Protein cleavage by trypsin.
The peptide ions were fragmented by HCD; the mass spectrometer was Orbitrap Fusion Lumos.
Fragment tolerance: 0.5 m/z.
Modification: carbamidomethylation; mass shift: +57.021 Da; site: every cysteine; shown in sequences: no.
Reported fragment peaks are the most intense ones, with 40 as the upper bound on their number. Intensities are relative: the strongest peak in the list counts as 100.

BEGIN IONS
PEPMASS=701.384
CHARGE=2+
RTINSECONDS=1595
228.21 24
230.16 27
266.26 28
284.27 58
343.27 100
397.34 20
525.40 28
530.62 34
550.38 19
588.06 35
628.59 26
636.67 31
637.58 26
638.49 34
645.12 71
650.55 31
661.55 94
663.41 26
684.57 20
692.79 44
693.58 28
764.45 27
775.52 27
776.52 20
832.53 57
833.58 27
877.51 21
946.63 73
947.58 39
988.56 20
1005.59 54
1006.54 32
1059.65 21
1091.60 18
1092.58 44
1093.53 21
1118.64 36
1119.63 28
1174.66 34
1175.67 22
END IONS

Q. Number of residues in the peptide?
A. Number of residues: 12.

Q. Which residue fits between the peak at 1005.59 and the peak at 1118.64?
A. Spacing 113.05 -> leucine or isoleucine (L/I), residue mass 113.08.

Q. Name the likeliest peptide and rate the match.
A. INDLNGHLQIHK [very high]

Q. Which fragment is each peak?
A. b3+ (343.27), y8+ (946.63), y11++ (645.12), y2+ (284.27), y7+ (832.53), b9+ (1005.59), precursor-H2O++ (692.79), y8+ 13C (947.58), b10+ (1118.64), y10++ (588.06), y5+ (638.49), y9++ (530.62), y10+ (1174.66), b9+ 13C (1006.54), b10+ 13C (1119.63), y2-H2O+ (266.26), y4+ (525.40), b7+ (764.45), y7+ 13C (833.58), y6+ (775.52), b11++ (628.59), b2+ (228.21), y10+ 13C (1175.67), y9+ (1059.65), b8+ (877.51), y3+ (397.34), b9-NH3+ (988.56)

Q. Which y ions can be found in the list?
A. y2, y3, y4, y5, y6, y7, y8, y9, y10 and y11.

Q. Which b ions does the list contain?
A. b2, b3, b7, b8, b9, b10 and b11.